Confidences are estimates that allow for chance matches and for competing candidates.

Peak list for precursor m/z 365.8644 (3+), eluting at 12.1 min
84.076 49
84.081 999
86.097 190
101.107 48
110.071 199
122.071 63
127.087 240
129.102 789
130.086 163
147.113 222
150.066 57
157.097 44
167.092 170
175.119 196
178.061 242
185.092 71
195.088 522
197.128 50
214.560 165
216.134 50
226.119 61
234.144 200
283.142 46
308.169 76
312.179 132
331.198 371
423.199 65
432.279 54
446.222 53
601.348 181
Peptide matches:
  GHLDKVDPSK [near certain, 99%]
Monoisotopic mass: 1094.5720 Da; Error: -0.6 ppm; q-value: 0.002; From protein: ATP synthase alpha subunit C-terminal domain-containing protein (DPMN_112918, A0A9D4KHR7); Residues: 16-25; Organism: Dreissena polymorpha; Order taken from the database: G1-H2, K5-V6
Fragment ions:
m/z 147.11: y1
m/z 234.14: y2
m/z 331.20: y3
m/z 446.22: y4
m/z 195.09: b2
m/z 308.17: b3
m/z 423.20: b4
m/z 129.10: y1-H2O
m/z 130.09: y1-NH3
m/z 216.13: y2-H2O
m/z 157.10: y3-H2O++
m/z 167.09: a2
m/z 185.09: internal PS
m/z 84.08: immonium K-NH3
m/z 86.10: immonium L/I
m/z 101.11: immonium K
m/z 110.07: immonium H

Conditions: Biological source: Dreissena polymorpha. Peptides were produced with trypsin as the protease. Acquisition was done on Q Exactive HF.